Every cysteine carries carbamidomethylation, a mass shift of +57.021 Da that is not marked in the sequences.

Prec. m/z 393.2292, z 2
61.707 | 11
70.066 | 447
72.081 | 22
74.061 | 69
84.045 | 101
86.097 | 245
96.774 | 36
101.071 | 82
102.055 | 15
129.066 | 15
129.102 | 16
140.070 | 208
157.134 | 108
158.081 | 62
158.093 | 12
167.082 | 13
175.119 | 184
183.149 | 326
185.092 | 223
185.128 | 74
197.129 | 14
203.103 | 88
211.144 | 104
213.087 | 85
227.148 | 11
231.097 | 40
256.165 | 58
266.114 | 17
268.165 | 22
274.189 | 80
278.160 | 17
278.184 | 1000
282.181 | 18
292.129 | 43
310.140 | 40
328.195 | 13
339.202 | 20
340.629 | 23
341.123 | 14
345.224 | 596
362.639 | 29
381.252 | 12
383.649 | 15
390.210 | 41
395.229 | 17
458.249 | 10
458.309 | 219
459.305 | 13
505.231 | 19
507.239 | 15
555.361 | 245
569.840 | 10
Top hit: ETPIAVR
Reliability: secure
Close rivals: none in contention
Formula: C34H60N10O11 | Share of listed intensity explained: 79% | Backbone bonds with an ion: 5 of 6
Peaks accounted for:
70.066,imm(P)
72.081,imm(V)
74.061,imm(T)
84.045,imm(E-H2O)
86.097,imm(L/I)
102.055,a1
157.134,int IA-CO
158.093,y1-NH3
175.119,y1
183.149,int PI-CO
185.128,int IA
203.103,a2
211.144,int PI
213.087,b2-H2O
231.097,b2
274.189,y2
278.184,y5++
282.181,int PIA
310.140,b3-H2O
328.195,y3-NH3
345.224,y3
381.252,int PIAV
458.309,y4
555.361,y5

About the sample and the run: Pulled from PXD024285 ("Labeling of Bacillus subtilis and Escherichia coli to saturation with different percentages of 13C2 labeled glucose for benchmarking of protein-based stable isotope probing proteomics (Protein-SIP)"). The study's record names Escherichia coli and Bacillus subtilis subsp. subtilis 6051-HGW. Experimental condition: strain: K12; material: cells; medium: M9 minimal medium with glucose; treatment: glucose-2-13C labeling; dose: 0% 13C2 glucose (natural abundance). The proteins were cleaved with trypsin. Which instrument and fragmentation? Q Exactive Plus and HCD.